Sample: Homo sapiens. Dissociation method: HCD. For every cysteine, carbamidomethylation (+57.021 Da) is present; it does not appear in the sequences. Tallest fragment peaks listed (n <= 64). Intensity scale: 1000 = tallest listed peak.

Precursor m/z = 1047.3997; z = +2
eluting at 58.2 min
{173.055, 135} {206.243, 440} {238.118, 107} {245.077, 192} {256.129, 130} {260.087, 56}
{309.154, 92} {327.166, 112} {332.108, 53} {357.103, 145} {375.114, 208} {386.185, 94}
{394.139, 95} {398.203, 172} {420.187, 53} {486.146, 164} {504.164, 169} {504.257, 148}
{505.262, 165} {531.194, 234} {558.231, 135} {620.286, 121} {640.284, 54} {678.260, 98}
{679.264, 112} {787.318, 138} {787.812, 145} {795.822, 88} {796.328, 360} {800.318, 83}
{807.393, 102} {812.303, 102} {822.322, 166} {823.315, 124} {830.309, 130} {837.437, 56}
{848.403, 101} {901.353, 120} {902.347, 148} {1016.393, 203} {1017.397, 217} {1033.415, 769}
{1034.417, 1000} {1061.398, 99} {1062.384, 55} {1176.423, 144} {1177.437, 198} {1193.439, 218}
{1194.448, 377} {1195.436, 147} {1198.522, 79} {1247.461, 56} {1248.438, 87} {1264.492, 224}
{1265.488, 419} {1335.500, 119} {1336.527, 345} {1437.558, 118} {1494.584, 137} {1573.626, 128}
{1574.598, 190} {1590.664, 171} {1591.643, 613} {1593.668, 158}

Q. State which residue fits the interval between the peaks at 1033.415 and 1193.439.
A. The separation is 160.024, consistent with cysteine (C) with carbamidomethylation at residue mass 160.031.

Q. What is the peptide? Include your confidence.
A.
1) DGSDEPGTAACPNGSFHCTN 99%

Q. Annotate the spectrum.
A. 173.055: b2 | 238.118: internal PGT-H2O | 256.129: internal PGT | 260.087: b3 | 327.166: internal PGTA | 332.108: internal SDE | 357.103: b4-H2O | 375.114: b4 | 394.139: y3 | 398.203: internal PGTAA | 486.146: b5-H2O | 504.164: b5 | 531.194: y4 | 558.231: internal PGTAAC | 640.284: internal PNGSFH | 678.260: y5 | 787.318: y15-NH3++ | 795.822: y15++ | 812.303: b9-H2O | 822.322: y7 | 830.309: b9 | 901.353: b10 | 1016.393: y9-NH3 | 1017.397: y9-NH3 M+1 | 1033.415: y9 | 1061.398: b11 | 1176.423: y10-NH3 | 1177.437: y10-NH3 M+1 | 1193.439: y10 | 1247.461: y11-NH3 | 1264.492: y11 | 1335.500: y12 | 1573.626: y15-NH3 | 1590.664: y15

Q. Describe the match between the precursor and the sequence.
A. Theory gives m/z 1047.3998; the error is then -0.1 ppm.

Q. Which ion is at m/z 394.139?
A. At m/z 394.139 the ion is y3, which denotes the last 3 residues (CTN), charge 1+.